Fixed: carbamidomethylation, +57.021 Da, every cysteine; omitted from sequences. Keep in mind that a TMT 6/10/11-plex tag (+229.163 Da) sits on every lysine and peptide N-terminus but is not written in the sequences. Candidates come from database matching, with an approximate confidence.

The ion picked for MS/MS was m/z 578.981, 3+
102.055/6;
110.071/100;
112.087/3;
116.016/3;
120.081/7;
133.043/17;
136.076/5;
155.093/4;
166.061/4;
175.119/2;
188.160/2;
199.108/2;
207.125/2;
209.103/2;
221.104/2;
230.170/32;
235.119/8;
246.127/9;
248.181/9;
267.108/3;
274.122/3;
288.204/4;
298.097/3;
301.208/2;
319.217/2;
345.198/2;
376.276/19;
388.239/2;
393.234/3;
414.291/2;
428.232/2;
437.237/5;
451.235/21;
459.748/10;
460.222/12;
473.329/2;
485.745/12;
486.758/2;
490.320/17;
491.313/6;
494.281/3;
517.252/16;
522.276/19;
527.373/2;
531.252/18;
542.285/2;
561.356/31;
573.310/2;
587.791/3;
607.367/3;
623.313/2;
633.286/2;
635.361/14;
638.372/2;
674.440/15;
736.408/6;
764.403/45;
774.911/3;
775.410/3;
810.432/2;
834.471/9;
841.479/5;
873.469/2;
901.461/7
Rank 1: YEIEHCLANK
Reliability: very high
Molecular formula: C71[13C]8H125N17[15N]2O22S; Matched intensity: 73%; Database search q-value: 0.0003; Taxon: Bos taurus; Observed mass: 1733.921 Da; Residues the ladder does not order: none
Fragment ions: 110.071 (imm. H), 764.403 (b4), 230.170 (intact tag), 561.356 (y3), 451.235 (b5++), 376.276 (y1), 522.276 (b2), 531.252 (b6++), 490.320 (y2), 133.043 (imm. C(cam)), 674.440 (y4), 635.361 (b3), 834.471 (y5), 246.127 (internal CL-CO), 901.461 (b5), 736.408 (a4), 102.055 (imm. E), 136.076 (imm. Y), 393.234 (b1), 298.097 (internal HC), 607.367 (a3), 274.122 (internal CL), 494.281 (a2), 267.108 (internal EH), 587.791 (b7++), 873.469 (a5), 623.313 (b8++), 573.310 (parent-NH3+++)

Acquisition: The sample was prepared from Bos taurus. Enzyme used for proteolysis: trypsin. Tandem mass spectra were obtained on Q Exactive.